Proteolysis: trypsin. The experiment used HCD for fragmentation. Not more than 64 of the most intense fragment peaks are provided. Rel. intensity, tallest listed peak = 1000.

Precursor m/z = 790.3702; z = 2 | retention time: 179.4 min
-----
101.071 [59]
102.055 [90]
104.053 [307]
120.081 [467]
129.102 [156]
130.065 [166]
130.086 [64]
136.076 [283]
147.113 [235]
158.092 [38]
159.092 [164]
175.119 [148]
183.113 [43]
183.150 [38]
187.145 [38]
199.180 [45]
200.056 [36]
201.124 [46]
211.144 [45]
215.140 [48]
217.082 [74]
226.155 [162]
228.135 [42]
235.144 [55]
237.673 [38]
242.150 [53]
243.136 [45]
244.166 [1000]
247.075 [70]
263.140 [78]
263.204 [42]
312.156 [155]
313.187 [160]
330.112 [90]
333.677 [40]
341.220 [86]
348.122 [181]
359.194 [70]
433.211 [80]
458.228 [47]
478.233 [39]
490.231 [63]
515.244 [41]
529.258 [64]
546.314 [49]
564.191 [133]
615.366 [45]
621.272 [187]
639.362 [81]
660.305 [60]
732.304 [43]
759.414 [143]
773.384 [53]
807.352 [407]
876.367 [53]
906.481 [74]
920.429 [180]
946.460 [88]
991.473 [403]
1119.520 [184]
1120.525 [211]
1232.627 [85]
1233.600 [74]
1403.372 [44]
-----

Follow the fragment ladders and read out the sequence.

The neutral mass is 1578.726 Da for the 2+ precursor at m/z 790.3702.

y series from the C-terminal end, starting value H2O + H+ (19.018):
y1 147.113: +128.095 = K
y2 244.166: +97.053 = P
y3 359.194: +115.028 = D
y4 490.231: +131.037 = M
y5 621.272: +131.041 = M
y6 807.352: +186.080 = W
y7 920.429: +113.077 = L/I
y8 991.473: +71.044 = A
y9 1119.520: +128.047 = Q
End of the y ladder to MH+: 460.21 = an unresolved gap

Start at 1.007 (a proton) and follow the b series from the N-terminus:
b2 247.075: +246.068 = a gap (could be D + M, in either order)
b3 348.122: +101.047 = T
b(n) 660.305: +312.183 = a mass that would fit R + R
b(n) 773.384: +113.079 = L/I

Between the cleavages of b 348.122 and y 1119.520, by the precursor mass: 113.10 = L/I

So far the sequence reads <gap 246.068>TLQALWMMDPK, with masses in place of the unread parts. I and L are not distinguished.

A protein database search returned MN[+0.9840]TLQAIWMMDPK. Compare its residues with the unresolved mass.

Gap 246.068 -> MN[+0.9840] (246.067)
Total: 1578.724 Da calculated, 1578.726 Da from the precursor.

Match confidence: 0.99
Assigned peaks:
101.071 Q immonium
104.053 M immonium
129.102 y1-H2O
130.086 y1-NH3
147.113 y1
159.092 W immonium
187.145 int(TL-CO)
215.140 int(TL)
217.082 int(N[+0.9840]T)
226.155 y2-H2O
242.150 int(LQ)
244.166 y2
247.075 b2
313.187 int(LQA)
330.112 b3-H2O
348.122 b3
359.194 y3
490.231 y4
564.191 int(WMMD)
621.272 y5
660.305 b6
773.384 b7
807.352 y6
920.429 y7
991.473 y8
1119.520 y9
1120.525 y9 iso1
1232.627 y10